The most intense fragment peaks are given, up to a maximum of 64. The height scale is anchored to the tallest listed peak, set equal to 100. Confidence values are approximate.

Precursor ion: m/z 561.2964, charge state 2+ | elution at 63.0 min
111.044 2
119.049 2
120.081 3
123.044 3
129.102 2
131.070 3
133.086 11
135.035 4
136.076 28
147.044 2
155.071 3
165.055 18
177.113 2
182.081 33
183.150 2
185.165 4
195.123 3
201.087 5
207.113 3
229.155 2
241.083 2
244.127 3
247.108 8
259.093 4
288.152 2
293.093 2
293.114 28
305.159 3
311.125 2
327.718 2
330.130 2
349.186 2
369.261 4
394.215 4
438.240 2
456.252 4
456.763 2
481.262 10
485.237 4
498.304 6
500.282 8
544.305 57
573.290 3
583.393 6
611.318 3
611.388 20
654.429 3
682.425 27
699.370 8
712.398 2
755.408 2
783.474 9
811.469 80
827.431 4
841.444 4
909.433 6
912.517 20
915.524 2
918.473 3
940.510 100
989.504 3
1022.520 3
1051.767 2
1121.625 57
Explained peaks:
  182.081 y_1
  311.125 y_2
  909.433 y_7
  1022.520 y_8
  369.261 b_3
  498.304 b_4
  611.388 b_5
  682.425 b_6
  811.469 b_7
  940.510 b_8
  293.114 y_2-H2O
  185.165 a_2
  583.393 a_5
  654.429 a_6
  783.474 a_7
  912.517 a_8
  201.087 int AE
  241.083 int EE-H2O
  259.093 int EE
  330.130 int AEE
  136.076 immonium Y
Top candidate: VLREIAEEY
Assignment confidence: 0.99
Formula: C50H80N12O17; Precursor error: +1.6 ppm; Share of listed intensity explained: 59%; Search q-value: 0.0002; From protein: Vigilin (HDLBP, Q00341); Organism: Homo sapiens; Observed mass: 1120.578 Da

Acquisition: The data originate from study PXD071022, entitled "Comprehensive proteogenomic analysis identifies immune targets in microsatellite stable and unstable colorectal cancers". Derived from Homo sapiens. The sample: material: primary tumor tissue (colon); clinical group: colorectal adenocarcinoma; extract: HLA class I peptides (W6/32 immunoprecipitation). Protease treatment was omitted before the peptides were measured. Mass spectrometer used: Orbitrap Ascend.